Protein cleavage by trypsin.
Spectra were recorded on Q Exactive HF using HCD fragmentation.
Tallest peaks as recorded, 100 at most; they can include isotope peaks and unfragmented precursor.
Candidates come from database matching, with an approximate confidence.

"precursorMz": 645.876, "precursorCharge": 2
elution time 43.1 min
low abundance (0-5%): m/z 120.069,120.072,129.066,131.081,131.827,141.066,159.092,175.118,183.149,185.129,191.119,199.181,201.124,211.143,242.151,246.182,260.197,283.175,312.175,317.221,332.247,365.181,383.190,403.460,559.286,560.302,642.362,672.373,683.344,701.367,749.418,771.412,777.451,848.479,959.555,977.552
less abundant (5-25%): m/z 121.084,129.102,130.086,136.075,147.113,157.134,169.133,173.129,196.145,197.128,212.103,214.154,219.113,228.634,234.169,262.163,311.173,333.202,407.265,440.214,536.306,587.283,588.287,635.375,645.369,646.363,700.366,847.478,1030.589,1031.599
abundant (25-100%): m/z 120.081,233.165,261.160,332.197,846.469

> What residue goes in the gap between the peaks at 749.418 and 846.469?
The gap is 97.051, which matches proline (P), residue mass 97.053.

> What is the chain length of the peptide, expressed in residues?
11 amino acid residues.

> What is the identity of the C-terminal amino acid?
Lysine [K].

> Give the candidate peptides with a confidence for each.
IFALPNVEFIK (0.99)

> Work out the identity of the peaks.
imm F at 120.081; imm F 13C at 121.084; y1-H2O at 129.102; y1-NH3 at 130.086; y1 at 147.113; int AL-CO at 157.134; int LP-CO at 183.149; int AL at 185.129; int FA-CO at 191.119; int LP at 211.143; int PN at 212.103; int FA at 219.113; a2 at 233.165; a2 13C at 234.169; y2 at 260.197; b2 at 261.160; b2 13C at 262.163; int PNV at 311.173; int PNV 13C at 312.175; b3 at 332.197; b3 13C at 333.202; y3 at 407.265; int PNVE at 440.214; y4 at 536.306; int PNVEF at 587.283; int PNVEF 13C at 588.287; y5 at 635.375; int PNVEFI at 700.366; int PNVEFI 13C at 701.367; y6 at 749.418; y7 at 846.469; y7 13C at 847.478; y7 13C2 at 848.479; y8 at 959.555; y9 at 1030.589; y9 13C at 1031.599

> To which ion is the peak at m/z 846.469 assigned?
For m/z 846.469, the assignment is y7: the last 7 residues (PNVEFIK), charge 1+.

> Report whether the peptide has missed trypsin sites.
It has none.

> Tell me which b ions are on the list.
b2 and b3.